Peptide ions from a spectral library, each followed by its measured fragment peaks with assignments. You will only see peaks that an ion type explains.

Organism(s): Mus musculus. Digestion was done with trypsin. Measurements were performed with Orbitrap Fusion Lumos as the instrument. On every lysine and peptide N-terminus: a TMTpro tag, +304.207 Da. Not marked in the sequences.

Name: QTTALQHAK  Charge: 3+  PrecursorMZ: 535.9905
110.071;953 Imm-H
305.214;516 whole tag
385.732;147 y4-NH3(2+)
433.273;201 b1
451.320;633 y1
522.357;1000 y2
534.321;141 b2
617.358;318 b3-H2O
659.416;800 y3
706.405;759 b4
819.489;455 b5
947.548;433 b6
ID confidence: very high

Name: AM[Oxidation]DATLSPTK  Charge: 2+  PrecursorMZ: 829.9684
305.215;297 whole tag
348.257;137 a1
376.252;444 b1
451.320;475 y1
574.317;420 b3-CH4SO
649.421;1000 y3
736.453;541 y4
746.401;297 b5-CH4SO
797.970;224 prec-CH4SO(2+)
810.400;125 b5
849.540;177 y5
859.488;150 b6-CH4SO
946.517;305 b7-CH4SO
1021.624;135 y7
ID confidence: very high

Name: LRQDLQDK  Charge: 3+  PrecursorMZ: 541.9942
112.087;35 Imm-R-NH3
305.214;328 whole tag
418.298;232 b1
451.319;681 y1
465.789;59 b5(2+)
536.322;32 prec-NH3(3+)
557.373;171 b2-NH3
566.347;377 y2
574.399;147 b2
677.380;135 y3-NH3
685.431;130 b3-NH3
694.405;188 y3
800.458;339 b4-NH3
807.487;233 y4
817.484;1000 b4
913.543;55 b5-NH3
930.570;67 b5
1030.633;42 a6
1050.564;29 y6
1058.628;238 b6
1173.653;563 b7
ID confidence: very high

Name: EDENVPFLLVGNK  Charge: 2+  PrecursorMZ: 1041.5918
305.215;367 whole tag
358.210;112 internal PFL
434.257;151 b1
451.321;510 y1
549.284;309 b2
565.363;234 y2
622.385;749 y3
678.325;168 b3
721.453;439 y4
764.375;250 a4
792.370;1000 b4
834.533;146 y5
863.443;453 a5
891.439;892 b5
1135.558;153 b7
1191.740;394 y8
1248.638;173 b8
ID confidence: very high

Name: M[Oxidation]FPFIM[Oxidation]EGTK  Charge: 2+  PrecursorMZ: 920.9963
120.081;82 Imm-F
305.214;479 whole tag
358.211;68 internal PFI
451.320;1000 y1
452.249;332 b1
535.320;408 b2-CH4SO
552.367;182 y2
571.324;168 a2
599.317;130 b2
609.390;341 y3
738.432;234 y4
779.443;219 b4-CH4SO
821.470;413 y5-CH4SO
843.440;124 b4
885.465;112 y5
892.519;159 b5-CH4SO
934.551;98 y6-CH4SO
1081.614;67 y7-CH4SO
1178.674;259 y8-CH4SO
1242.668;92 y8
1325.740;131 y9-CH4SO
ID confidence: very high